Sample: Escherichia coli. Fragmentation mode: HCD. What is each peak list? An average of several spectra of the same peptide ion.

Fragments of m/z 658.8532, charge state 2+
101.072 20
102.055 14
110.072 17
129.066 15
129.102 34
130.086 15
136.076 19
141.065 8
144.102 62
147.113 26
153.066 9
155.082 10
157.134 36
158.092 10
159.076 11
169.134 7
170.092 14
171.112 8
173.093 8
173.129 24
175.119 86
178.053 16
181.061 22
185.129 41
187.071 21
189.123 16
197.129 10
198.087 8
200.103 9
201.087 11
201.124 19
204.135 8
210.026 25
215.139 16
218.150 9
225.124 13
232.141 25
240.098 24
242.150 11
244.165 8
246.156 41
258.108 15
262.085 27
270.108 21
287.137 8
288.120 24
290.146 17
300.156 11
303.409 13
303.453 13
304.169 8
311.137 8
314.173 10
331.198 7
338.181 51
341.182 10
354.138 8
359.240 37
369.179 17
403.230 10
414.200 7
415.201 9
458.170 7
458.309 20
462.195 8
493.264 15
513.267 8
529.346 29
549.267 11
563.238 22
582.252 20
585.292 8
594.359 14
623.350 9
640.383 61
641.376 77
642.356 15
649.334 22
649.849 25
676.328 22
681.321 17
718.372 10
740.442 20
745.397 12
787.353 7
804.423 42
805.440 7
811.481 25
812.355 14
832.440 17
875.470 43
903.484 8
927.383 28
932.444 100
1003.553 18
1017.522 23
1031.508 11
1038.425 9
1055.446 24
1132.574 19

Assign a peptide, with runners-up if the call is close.
LAEQAM(ox)QAVIAR, 0.99

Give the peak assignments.
175.119 -> y1; 640.383 -> y6-NH3; 875.470 -> y8; 185.129 -> b2; 246.156 -> y2; 359.240 -> y3; 157.134 -> a2; 529.346 -> y5; 649.849 -> precursor-H2O++; 811.481 -> y8-CH4SO; 458.309 -> y4; 740.442 -> y7-CH4SO; 101.072 -> Q immonium; 1132.574 -> y10; 102.055 -> E immonium; 314.173 -> b3; 158.092 -> y1-NH3; 513.267 -> b5

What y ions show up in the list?
y1, y2, y3, y4, y5, y8 and y10.

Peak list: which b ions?
b2, b3 and b5.

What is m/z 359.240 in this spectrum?
m/z 359.240 = y3; the last 3 residues (IAR), charge 1+.

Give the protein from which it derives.
2-succinyl-5-enolpyruvyl-6-hydroxy-3-cyclohexene-1-carboxylate synthase (menD, P17109), residues 352 to 363.